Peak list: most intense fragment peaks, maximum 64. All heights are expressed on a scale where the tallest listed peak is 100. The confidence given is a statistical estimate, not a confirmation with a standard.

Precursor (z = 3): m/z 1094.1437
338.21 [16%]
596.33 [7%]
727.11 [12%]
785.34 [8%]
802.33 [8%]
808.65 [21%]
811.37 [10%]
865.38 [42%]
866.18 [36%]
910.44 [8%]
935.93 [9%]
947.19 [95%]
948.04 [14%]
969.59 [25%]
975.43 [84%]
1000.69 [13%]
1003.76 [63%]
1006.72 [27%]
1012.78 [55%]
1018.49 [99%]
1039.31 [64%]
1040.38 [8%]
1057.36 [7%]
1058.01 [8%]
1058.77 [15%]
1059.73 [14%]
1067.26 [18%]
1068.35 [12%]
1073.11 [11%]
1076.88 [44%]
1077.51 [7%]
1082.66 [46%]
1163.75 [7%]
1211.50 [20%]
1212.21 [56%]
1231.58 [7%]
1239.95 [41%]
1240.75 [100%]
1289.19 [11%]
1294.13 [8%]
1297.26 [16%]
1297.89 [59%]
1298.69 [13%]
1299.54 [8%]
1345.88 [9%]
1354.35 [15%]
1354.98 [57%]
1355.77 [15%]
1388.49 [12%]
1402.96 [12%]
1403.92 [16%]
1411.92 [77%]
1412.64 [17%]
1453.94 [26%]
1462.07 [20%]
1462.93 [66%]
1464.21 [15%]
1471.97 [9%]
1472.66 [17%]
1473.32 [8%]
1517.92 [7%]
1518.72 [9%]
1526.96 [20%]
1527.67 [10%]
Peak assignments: 338.21 is y2, 811.37 is y6, 910.44 is y7, 596.33 is y10(2+), 865.38 is y14(2+), 947.19 is y15(2+), 1003.76 is y16(2+), 1039.31 is y17(2+), 1211.50 is y20(2+), 1239.95 is y21(2+), 1297.89 is y22(2+), 1354.98 is y23(2+), 1411.92 is y24(2+), 1462.07 is y25(2+), 975.43 is y25(3+), 1526.96 is y26(2+), 1018.49 is y26(3+), 802.33 is b7, 1388.49 is b13, 1471.97 is b26(2+), 1517.92 is y26-H2O(2+), 785.34 is b7-NH3, 727.11 is y12(2+) or y18(3+)
Candidate: DIETNNN[+0.9840]GPFTALYNYM[+15.9949]NSGHVQTEDYR
Certainty: low
Other possibilities: DIETN[+0.9840]NNGPFTALYNYM[+15.9949]NSGHVQTEDYR, very low; DIETNN[+0.9840]NGPFTALYNYM[+15.9949]NSGHVQTEDYR, very low; DIETNNNGPFTALYNYM[+15.9949]N[+0.9840]SGHVQTEDYR, very low
Precursor neutral mass: 3279.409 Da

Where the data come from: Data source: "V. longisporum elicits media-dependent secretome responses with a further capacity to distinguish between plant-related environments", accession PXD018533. The biological material was derived from Verticillium longisporum. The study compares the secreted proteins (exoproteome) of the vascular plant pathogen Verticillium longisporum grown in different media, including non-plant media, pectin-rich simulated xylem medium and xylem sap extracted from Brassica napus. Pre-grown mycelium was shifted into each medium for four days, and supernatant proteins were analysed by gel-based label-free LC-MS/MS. The digestion used trypsin. Instrument and fragmentation method: LTQ Orbitrap Velos, CID. Fragment masses are of low resolution, good to about 0.5 m/z.